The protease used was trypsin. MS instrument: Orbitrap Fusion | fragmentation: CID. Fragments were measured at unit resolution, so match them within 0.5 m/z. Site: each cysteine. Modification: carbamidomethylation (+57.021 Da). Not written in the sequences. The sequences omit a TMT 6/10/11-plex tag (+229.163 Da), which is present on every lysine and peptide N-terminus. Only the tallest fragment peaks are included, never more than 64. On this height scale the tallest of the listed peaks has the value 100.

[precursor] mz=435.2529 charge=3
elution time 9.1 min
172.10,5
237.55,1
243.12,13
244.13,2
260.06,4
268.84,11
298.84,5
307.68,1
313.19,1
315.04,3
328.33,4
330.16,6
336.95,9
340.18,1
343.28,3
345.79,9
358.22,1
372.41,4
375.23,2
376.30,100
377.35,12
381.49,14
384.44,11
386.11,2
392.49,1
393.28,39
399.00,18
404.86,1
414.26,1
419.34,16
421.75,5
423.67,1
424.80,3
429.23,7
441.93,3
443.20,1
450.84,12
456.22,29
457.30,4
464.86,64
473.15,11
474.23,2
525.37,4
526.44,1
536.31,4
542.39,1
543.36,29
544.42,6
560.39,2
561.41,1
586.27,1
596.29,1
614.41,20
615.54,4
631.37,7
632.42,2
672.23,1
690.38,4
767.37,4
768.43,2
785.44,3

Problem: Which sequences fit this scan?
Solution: AQPSMSPK
Confidence: 95%

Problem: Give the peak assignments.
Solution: 376.30 y1+ | 377.35 y1+ isotope | 464.86 b7++ | 473.15 y2+ | 474.23 y2+ isotope | 543.36 y3-NH3+ | 544.42 y3-NH3+ isotope